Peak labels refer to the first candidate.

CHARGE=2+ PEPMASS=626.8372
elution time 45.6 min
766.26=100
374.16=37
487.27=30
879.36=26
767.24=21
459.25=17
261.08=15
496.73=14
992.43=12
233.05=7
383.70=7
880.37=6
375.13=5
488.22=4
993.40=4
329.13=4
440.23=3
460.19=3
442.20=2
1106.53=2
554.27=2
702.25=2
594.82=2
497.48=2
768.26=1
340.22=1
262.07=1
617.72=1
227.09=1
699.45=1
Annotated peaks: 554.27: y4, 766.26: y6 +PD, 383.70: y6^2, 879.36: y7 +L, 440.23: y7^2, 992.43: y8 +L, 496.73: y8^2, 261.08: b2 +FL, 374.16: b3 +L, 487.27: b4 +L, 993.40: b8, 1106.53: b9 +I, 233.05: a2, 459.25: a4, 375.13: b3+i, 488.22: b4+i, 767.24: y6+i, 880.37: y7+i
Rank 1: FLLLPDM(ox)M(ox)IK
Match probability: 0.99
Formula: C58H97N11O15S2
Calculated monoisotopic mass: 1251.6607 Da
Cleavages seen: 6 of 9
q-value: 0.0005

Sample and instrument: Experimental condition: run type: standard; material: synthetic tryptic peptide pool. Spectra from Orbitrap Fusion ETD, fragmentation method CID. Fragment masses are of low resolution, good to about 0.5 m/z. Origin: chemical peptide synthesis.